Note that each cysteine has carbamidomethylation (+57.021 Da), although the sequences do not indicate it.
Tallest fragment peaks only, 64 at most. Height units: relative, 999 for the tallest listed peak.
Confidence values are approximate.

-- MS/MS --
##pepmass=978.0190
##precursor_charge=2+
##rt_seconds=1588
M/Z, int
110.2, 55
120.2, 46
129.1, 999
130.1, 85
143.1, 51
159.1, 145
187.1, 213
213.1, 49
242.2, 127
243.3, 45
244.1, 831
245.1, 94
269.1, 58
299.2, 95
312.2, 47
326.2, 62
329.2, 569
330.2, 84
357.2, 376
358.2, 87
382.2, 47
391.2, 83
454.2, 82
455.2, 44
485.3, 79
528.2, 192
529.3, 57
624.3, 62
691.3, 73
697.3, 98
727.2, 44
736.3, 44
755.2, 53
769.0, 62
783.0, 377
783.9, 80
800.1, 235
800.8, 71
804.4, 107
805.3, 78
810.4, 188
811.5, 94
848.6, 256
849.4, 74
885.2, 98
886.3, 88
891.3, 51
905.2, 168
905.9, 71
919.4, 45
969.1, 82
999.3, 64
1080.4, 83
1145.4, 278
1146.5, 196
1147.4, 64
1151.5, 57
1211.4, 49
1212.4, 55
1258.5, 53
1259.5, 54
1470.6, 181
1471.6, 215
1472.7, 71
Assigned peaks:
immonium H	110.2
y1-18	129.1
a2	159.1
b2	187.1
y2-18	242.2
b3	244.1
a4	329.2
b4	357.2
b4 13C	358.2
y3	391.2
b9^2+	454.2
b5	485.3
y4	528.2
y4 13C	529.3
y5	691.3
b7	697.3
b14^2+	783.0
y13^2+	800.1
y6	804.4
b8	810.4
b8 13C	811.5
b15^2+	848.6
y15^2+	885.2
b16^2+	905.2
y7	919.4
p-18^2+	969.1
y9	1145.4
y9 13C	1146.5
b11	1151.5
y10	1258.5
y12	1470.6
Likeliest peptide: SVGLKPDIPEDLYHMIK
Confidence: very strong
Mods: none | Share of listed intensity explained: 74% | Bond coverage: 14 of 16 | Observed mass: 1954.023 Da | Order not shown by the fragments: S1-V2, P6-D7

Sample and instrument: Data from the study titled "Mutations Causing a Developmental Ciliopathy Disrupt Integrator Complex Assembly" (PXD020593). Species listed for the study: Drosophila melanogaster and Homo sapiens. Sample details: strain: S2. The digesting enzyme was trypsin. Instrument: Orbitrap Fusion. The fragment scans are low resolution (about ±0.5 m/z).